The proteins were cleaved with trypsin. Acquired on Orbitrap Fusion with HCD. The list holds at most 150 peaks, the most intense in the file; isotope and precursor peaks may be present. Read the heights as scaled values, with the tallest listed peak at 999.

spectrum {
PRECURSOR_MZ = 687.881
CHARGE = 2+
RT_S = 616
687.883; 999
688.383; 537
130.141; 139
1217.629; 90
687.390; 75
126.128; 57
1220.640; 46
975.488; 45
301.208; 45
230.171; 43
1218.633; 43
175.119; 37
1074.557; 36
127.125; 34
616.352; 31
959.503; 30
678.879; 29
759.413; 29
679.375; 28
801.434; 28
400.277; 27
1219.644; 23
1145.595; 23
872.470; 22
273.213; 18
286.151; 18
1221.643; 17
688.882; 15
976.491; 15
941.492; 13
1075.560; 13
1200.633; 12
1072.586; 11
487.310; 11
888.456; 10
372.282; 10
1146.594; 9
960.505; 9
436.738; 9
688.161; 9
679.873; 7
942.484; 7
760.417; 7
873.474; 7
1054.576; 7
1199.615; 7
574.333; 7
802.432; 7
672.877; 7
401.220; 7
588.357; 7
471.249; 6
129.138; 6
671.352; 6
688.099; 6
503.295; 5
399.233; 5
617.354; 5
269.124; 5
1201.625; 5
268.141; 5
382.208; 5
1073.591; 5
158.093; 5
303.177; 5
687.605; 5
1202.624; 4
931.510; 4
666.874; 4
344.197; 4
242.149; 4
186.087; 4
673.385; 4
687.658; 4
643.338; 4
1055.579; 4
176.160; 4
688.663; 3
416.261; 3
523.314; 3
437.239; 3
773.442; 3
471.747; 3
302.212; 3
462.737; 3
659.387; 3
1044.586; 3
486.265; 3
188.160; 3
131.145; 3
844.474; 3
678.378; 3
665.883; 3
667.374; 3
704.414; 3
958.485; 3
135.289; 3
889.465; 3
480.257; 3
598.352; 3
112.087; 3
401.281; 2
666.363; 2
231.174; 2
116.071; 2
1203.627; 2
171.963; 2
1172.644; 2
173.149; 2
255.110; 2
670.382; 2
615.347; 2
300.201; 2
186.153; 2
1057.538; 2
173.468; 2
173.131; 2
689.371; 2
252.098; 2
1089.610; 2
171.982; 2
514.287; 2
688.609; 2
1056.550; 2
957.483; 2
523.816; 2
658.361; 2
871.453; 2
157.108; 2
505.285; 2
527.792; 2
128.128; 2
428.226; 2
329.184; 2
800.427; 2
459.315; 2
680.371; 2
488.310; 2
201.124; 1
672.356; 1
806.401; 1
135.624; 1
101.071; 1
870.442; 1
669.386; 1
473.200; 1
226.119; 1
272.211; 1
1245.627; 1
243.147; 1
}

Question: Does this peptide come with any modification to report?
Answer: Yes. On the peptide: a TMT 6/10/11-plex tag on the N-terminus.

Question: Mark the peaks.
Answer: 687.883 [prec^2] | 688.383 [prec^2 M+1] | 130.141 [tag reporter] | 126.128 [tag reporter] | 975.488 [y9] | 301.208 [b1] | 230.171 [cleaved tag] | 175.119 [y1] | 1074.557 [y10] | 127.125 [tag reporter] | 616.352 [b4] | 959.503 [b8] | 678.879 [prec-18^2] | 759.413 [y7] | 679.375 [prec-18^2 M+1] | 801.434 [b6] | 400.277 [b2] | 872.470 [b7] | 273.213 [a1] | 286.151 [y2-17] | 688.882 [prec^2 M+2] | 976.491 [y9 M+1] | 941.492 [b8-18] | 1075.560 [y10 M+1] | 1072.586 [b9] | 487.310 [b3] | 888.456 [y8] | 372.282 [a2] | 960.505 [b8 M+1] | 679.873 [prec-18^2 M+2] | 760.417 [y7 M+1] | 873.474 [b7 M+1] | 1054.576 [b9-18] | 574.333 [y5] | 802.432 [b6 M+1] | 588.357 [a4] | 129.138 [tag reporter] | 671.352 [y6-17] | 503.295 [y4] | 399.233 [y3-17] | 617.354 [b4 M+1] | 1073.591 [b9 M+1] | 158.093 [y1-17] | 303.177 [y2] | 931.510 [a8] | 242.149 [int LQ] | 186.087 [int AN] | 1055.579 [b9-18 M+1] | 416.261 [y3] | 773.442 [a6] | 302.212 [b1 M+1] | 1044.586 [a9] | 486.265 [y4-17] | 131.145 [tag reporter] | 844.474 [a7] | 889.465 [y8 M+1] | 112.087 [immonium R-17] | 401.281 [b2 M+1] | 231.174 [cleaved tag M+1] | 1057.538 [y10-17] | 1056.550 [y10-18] | 957.483 [y9-18] | 157.108 [y1-18] | 128.128 [tag reporter] | 329.184 [int SLQ] | 459.315 [a3] | 680.371 [prec-18^2 M+3] | 488.310 [b3 M+1] | 201.124 [int SL] | 672.356 [y6-17 M+1] | 101.071 [immonium Q] | 870.442 [y8-18]

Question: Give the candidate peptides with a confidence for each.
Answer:
1. [TMT6plex]-AVSEANASLQR (prob. 99%)

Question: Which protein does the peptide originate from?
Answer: ABC transporter, multidrug resistance associated protein (CHLRE_02g097800v5, A0A2K3E226), residues 381 to 391; number of other genes with the same peptide: 1.